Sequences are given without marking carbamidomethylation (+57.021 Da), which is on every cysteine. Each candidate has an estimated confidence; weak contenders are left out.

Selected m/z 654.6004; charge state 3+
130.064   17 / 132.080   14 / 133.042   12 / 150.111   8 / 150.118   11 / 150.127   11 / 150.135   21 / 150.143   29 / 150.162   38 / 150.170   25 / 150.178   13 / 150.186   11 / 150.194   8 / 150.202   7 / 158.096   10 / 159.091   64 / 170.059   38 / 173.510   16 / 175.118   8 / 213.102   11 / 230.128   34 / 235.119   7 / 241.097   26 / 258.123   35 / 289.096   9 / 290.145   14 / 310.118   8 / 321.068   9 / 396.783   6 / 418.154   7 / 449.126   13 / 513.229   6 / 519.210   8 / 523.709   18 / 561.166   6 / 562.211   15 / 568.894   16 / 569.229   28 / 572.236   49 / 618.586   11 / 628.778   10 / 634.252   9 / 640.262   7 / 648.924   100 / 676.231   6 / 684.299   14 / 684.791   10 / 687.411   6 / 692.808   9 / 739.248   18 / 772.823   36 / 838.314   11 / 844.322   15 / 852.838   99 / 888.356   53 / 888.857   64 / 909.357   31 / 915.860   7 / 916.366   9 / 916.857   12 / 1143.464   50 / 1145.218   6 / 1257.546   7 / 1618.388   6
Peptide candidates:
* WACCQLPHAVCCEDR 0.99
PTMs: only the fixed ones
Precursor mass error: -0.4 ppm
Cleavages seen: 12 of 14
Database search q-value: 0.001
From protein: Progranulin (GRN, F7AB03)
Protein positions: 465-479
Organism: Equus caballus
Peak assignments:
648.924  parent-NH3+++
852.838  y13++
159.091  immonium W
888.857  y14++ 13C
888.356  y14++
1143.464  y9+
572.236  y9++
772.823  y12++
258.123  b2+
230.128  a2+
909.357  y7+
569.229  y13+++ 13C
523.709  y8++
739.248  y5+
568.894  y13+++
562.211  internal CCQL
844.322  y13-NH3++
684.299  y11-NH3++
290.145  y2+
449.126  internal CCQ
133.042  immonium C(cam)
838.314  y6+
628.778  y10++
289.096  internal CQ
692.808  y11++
321.068  internal CC
175.118  y1+
418.154  b3+
235.119  internal PH

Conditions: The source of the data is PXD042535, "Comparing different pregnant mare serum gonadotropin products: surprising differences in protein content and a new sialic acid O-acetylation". This sample is of Equus caballus origin. The proteins underwent trypsin digestion. Tandem mass spectra were obtained on Q Exactive.